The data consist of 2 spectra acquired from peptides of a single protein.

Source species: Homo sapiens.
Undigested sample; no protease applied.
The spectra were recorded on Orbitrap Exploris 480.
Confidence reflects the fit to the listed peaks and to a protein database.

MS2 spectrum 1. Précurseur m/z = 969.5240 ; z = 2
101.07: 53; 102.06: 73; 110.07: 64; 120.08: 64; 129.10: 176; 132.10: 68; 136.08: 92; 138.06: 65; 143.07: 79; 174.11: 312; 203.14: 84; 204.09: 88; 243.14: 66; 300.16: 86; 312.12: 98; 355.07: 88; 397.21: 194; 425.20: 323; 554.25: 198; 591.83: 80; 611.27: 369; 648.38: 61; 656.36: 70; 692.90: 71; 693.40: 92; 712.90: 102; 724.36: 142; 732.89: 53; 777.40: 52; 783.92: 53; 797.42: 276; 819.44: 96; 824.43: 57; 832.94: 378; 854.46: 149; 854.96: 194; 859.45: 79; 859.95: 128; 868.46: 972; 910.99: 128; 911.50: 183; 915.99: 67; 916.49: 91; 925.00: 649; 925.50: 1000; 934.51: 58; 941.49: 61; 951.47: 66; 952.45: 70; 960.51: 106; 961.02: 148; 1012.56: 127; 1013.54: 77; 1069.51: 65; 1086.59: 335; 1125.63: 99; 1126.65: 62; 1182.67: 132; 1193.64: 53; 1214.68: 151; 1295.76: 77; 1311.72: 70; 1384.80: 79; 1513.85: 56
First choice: [-17.0265]-QAEIEGLKGQRASLEAAIA 99%
Fragment ions: 101.07 is Q immonium; 102.06 is E immonium; 203.14 is y2; 243.14 is internal EI; 300.16 is internal IEG; 312.12 is b3; 397.21 is a4; 425.20 is b4; 554.25 is b5; 611.27 is b6; 656.36 is y7-H2O; 692.90 is y14++; 693.40 is y14++ M+1; 724.36 is b7; 732.89 is b14++; 797.42 is b15++; 832.94 is b16++; 859.45 is b17-H2O++; 859.95 is b17-NH3++; 868.46 is b17++; 915.99 is b18-H2O++; 916.49 is b18-NH3++; 925.00 is b18++; 925.50 is b18++ M+1; 960.51 is prec-H2O++; 961.02 is prec-H2O++ M+1; 1086.59 is y11; 1193.64 is b11; 1214.68 is y12; 1384.80 is y14; 1513.85 is y15

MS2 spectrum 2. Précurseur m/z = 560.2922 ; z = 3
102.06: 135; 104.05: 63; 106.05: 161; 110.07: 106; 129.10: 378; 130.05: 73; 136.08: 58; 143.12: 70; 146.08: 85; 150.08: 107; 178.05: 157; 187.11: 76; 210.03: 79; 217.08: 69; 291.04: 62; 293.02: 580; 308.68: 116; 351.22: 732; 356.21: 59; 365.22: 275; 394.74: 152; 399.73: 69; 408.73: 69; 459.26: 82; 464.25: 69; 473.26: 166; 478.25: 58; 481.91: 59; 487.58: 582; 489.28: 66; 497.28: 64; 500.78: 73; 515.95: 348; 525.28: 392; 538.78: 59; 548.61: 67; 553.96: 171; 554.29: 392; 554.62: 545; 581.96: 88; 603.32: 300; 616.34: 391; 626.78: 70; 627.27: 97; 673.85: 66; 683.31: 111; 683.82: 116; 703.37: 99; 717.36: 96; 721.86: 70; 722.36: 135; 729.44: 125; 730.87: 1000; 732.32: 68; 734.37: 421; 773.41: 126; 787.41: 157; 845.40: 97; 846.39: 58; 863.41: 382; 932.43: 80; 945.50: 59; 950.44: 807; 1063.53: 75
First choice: RTKTEISEMNRNIS 99%
Fragment ions: 102.06 is E immonium; 104.05 is M immonium; 106.05 is y1; 217.08 is internal SE; 308.68 is b5++; 356.21 is b6-H2O++; 365.22 is b6++; 399.73 is b7-H2O++; 408.73 is b7++; 464.25 is b8-H2O++; 473.26 is b8++; 489.28 is y4; 538.78 is b9++; 554.29 is prec-H2O+++; 554.62 is prec-NH3+++; 603.32 is y5; 616.34 is b5; 673.85 is b11++; 721.86 is b12-H2O++; 722.36 is b12-NH3++; 730.87 is b12++; 734.37 is y6; 787.41 is b13++; 845.40 is y7-H2O; 846.39 is y7-NH3; 863.41 is y7; 932.43 is y8-H2O; 945.50 is b8; 950.44 is y8; 1063.53 is y9

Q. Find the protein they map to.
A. Keratin, type II cytoskeletal 8 (KRT8, P05787).

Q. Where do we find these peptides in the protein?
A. RTKTEISEMNRNIS (302-315), QAEIEGLKGQRASLEAAIA (318-336).

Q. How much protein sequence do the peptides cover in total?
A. Of the 483 residues in the protein, the peptides cover 33, or 7%.